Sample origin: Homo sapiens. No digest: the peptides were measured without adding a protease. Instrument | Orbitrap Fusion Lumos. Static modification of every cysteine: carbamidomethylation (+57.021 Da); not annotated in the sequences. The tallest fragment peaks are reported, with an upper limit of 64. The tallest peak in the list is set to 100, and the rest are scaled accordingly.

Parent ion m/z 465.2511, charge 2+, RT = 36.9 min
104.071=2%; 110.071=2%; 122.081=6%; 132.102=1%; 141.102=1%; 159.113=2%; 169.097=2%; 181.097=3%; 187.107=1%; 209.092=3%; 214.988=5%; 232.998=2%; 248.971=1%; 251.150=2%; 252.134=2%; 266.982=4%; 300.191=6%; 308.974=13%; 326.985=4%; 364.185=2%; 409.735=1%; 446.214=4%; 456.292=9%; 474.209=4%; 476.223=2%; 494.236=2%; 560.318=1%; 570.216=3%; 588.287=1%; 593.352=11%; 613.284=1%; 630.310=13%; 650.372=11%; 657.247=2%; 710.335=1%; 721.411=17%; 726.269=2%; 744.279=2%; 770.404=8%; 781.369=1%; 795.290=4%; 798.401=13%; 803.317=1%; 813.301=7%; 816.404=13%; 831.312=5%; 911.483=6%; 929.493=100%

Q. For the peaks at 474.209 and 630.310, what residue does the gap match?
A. Spacing 156.101 -> arginine (R), residue mass 156.101.

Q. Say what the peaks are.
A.
mz,ion
110.07,imm. H
132.10,y1
181.10,a2
209.09,b2
252.13,a3
300.19,y3
364.19,b7^2+
409.74,y8^2+
446.21,a5
456.29,y4
474.21,b5
593.35,y5
613.28,b6-NH3
630.31,b6
650.37,y6
710.34,b7-NH3
721.41,y7
770.40,a8
781.37,b8-NH3
798.40,b8
929.49,prec

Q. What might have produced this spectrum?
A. [Gln->pyro-Glu]-QPAGHRPAL
Match confidence: 99%
Alternative assignments: none close

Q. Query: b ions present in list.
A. b2, b5, b6, b7 and b8.

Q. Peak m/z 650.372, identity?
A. The ion y6 accounts for m/z 650.372: the last 6 residues (GHRPAL), charge 1+.

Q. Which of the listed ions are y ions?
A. y1, y3, y4, y5, y6, y7 and y8.